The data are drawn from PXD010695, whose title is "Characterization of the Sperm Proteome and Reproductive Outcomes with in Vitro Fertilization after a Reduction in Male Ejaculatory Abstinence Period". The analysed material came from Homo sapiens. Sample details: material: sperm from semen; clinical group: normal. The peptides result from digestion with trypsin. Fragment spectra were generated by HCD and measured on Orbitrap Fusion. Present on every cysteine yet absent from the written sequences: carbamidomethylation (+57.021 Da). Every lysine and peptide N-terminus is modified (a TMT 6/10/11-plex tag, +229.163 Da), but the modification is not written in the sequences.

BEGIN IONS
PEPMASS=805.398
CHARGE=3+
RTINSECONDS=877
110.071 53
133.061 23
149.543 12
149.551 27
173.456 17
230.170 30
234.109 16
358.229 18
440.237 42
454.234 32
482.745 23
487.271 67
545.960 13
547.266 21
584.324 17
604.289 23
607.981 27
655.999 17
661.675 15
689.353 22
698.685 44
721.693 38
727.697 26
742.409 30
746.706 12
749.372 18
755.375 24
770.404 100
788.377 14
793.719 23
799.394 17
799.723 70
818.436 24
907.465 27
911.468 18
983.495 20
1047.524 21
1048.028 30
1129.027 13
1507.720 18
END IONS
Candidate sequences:
1. QEPWHGENAKGESGQSTN [99%]
Molecular formula: C96[13C]8H158N28[15N]2O36
Monoisotopic mass: 2413.1664 Da
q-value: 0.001
Protein's organism: Homo sapiens
Precursor neutral mass: 2413.172 Da
Cleavage: one end was not made by the enzyme
Residues the ladder does not order: A9-K10, G11-E12, S13-G14
Annotation:
  110.071 Imm-H
  133.061 y1
  230.170 whole tag
  234.109 y2
  358.229 b1
  454.234 b5^2
  482.745 b6^2
  487.271 b2
  547.266 b7^2
  584.324 b3
  604.289 b8^2
  742.409 a4
  770.404 b4
  799.394 parent-H2O^3
  799.723 parent-NH3^3
  818.436 b10^2
  907.465 b5
  911.468 b12^2
  983.495 b14^2
  1047.524 b15^2
  1048.028 b15^2 13C
  1507.720 y13